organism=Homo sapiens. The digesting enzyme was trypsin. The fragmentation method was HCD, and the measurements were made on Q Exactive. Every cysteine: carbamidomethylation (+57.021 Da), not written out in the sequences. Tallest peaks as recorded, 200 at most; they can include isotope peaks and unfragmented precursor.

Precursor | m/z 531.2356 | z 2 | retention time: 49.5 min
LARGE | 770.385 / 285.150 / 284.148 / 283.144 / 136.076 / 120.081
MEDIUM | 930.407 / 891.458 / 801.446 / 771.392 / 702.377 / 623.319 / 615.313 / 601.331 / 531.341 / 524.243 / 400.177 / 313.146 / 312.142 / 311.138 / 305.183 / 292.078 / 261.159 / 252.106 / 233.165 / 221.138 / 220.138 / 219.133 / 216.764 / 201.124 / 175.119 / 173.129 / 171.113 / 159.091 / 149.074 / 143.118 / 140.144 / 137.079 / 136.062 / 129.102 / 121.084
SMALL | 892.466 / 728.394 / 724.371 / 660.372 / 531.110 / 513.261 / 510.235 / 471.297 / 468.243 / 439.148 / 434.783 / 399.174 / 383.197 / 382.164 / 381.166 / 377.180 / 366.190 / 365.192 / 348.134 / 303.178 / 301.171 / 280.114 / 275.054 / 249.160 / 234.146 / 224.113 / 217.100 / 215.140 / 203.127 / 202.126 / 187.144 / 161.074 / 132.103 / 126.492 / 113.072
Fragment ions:
175.119  y1
377.180  y3
524.243  y4
623.319  y5
770.385  y6
930.407  y7
292.078  b2
439.148  b3
120.081  immonium F
771.392  y6 iso1
Match: MCFVFSDR
ID confidence: 99%
Mods: only the fixed ones | Elemental formula: C46H68N12O13S2 | Mass error: +9.1 ppm | Bond coverage: 6 of 7 | Protein's organism: Homo sapiens | Cleavage: one end was not made by the enzyme